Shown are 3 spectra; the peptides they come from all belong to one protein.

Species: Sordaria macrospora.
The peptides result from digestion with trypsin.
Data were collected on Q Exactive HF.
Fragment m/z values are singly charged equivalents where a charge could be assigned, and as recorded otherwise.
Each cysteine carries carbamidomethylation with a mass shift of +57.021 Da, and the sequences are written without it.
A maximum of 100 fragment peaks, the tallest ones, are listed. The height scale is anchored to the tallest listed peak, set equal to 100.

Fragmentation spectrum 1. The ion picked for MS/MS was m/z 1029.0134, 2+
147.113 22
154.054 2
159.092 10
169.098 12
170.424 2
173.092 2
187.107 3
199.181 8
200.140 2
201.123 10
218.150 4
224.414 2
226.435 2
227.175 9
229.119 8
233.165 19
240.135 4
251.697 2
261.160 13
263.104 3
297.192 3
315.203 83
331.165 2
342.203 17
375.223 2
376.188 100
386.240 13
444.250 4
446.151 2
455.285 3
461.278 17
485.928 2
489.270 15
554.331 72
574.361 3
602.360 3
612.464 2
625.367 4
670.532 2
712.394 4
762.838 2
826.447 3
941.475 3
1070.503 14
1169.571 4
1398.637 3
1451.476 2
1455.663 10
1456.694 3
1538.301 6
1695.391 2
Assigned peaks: 376.188 (b(3)); 315.203 (y(3)); 554.331 (y(6)); 147.113 (y(1)); 233.165 (a(2)); 342.203 (internal-DLL); 461.278 (a(4)); 489.270 (b(4)); 1070.503 (y(11)); 261.160 (b(2)); 386.240 (y(4)); 169.098 (internal-AP); 201.123 (y(2)-NH3); 1455.663 (y(15)); 227.175 (internal-LL); 199.181 (internal-LL-CO); 229.119 (internal-DL); 218.150 (y(2)); 240.135 (internal-APA); 1169.571 (y(12)); 625.367 (y(7)); 712.394 (y(8)); 263.104 (internal-FD); 1398.637 (y(14)); 826.447 (y(9)); 297.192 (y(3)-H2O); 602.360 (b(5)); 574.361 (a(5)); 941.475 (y(10)); 446.151 (internal-EDNS); 200.140 (y(2)-H2O)
Rank 1: LFDLLGNDVEDNSAPAAPAK
Estimated confidence: 0.99

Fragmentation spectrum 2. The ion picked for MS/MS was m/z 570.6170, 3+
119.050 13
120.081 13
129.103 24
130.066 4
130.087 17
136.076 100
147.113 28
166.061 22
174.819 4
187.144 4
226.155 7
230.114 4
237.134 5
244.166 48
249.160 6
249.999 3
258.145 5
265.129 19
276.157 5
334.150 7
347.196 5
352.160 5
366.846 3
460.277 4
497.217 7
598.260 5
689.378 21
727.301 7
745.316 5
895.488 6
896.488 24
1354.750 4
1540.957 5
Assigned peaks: 136.076 (immonium Y); 147.113 (y(1)); 129.103 (y(1)-H2O); 166.061 (b(1)); 689.378 (y(6)); 265.129 (b(2)); 130.087 (y(1)-NH3); 497.217 (b(4)-H2O); 334.150 (b(3)-H2O); 727.301 (b(6)-H2O); 258.145 (y(2)-H2O); 352.160 (b(3)); 237.134 (a(2)); 598.260 (b(5)-H2O); 276.157 (y(2)); 745.316 (b(6)); 347.196 (y(3)); 130.066 (y(2)-NH3 2+); 230.114 (internal-TQ); 460.277 (y(4))
Rank 1: [Formyl]-HVSYTEYLTQLAEK
Estimated confidence: 0.85

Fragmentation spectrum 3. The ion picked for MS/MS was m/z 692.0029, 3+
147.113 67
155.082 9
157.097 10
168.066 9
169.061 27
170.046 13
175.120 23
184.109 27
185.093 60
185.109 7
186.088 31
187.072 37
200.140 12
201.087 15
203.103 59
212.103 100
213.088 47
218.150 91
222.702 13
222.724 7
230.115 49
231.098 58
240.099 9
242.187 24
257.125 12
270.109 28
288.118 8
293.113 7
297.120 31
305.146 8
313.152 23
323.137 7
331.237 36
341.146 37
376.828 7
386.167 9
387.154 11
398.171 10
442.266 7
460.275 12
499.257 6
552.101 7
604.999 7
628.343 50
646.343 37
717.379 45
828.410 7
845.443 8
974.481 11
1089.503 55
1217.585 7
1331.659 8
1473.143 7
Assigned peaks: 212.103 (b(3)-H2O); 218.150 (y(2)); 147.113 (y(1)); 203.103 (internal-TE-CO); 231.098 (internal-TE); 1089.503 (y(10)); 230.115 (b(3)); 213.088 (internal-TE-H2O); 717.379 (y(7)); 646.343 (y(6)); 341.146 (b(4)-H2O); 187.072 (internal-EG); 331.237 (y(3)); 186.088 (internal-GQ); 270.109 (internal-TEG-H2O); 169.061 (internal-EG-H2O); 242.187 (internal-LK); 201.087 (internal-AE); 257.125 (internal-GQA); 200.140 (y(2)-H2O); 460.275 (y(4)); 974.481 (y(9)); 387.154 (internal-AGEE); 398.171 (b(5)-H2O); 386.167 (internal-EGQA); 288.118 (internal-TEG); 845.443 (y(8)); 1217.585 (y(11)); 828.410 (y(8)-NH3); 442.266 (y(4)-H2O)
Rank 1: GATEGQAELKDEQAGEEIAK
Estimated confidence: 0.99

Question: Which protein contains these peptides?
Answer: Hyaluronan/mRNA-binding protein domain-containing protein (SMACR_05296, A0A8S8ZNC7).

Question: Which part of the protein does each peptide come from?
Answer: LFDLLGNDVEDNSAPAAPAK (8-27), GATEGQAELKDEQAGEEIAK (132-151), HVSYTEYLTQLAEK (176-189).

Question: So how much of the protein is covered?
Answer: The peptides cover 54 of the 320 residues, i.e. 17%.